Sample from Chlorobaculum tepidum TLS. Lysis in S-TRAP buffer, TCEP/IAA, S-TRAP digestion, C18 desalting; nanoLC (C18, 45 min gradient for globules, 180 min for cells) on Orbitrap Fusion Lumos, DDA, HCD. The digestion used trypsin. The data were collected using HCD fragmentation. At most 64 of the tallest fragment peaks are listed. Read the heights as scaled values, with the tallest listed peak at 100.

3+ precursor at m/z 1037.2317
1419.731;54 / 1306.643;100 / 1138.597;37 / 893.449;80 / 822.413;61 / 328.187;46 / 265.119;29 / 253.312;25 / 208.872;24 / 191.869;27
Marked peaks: 1306.643 -> y11+ | 893.449 -> y7+ | 822.413 -> y6+ | 1419.731 -> y12+ | 328.187 -> b3+
Rank 1: IDVIEVIKPEIEAQLIGENIAYQLENR (uncertain)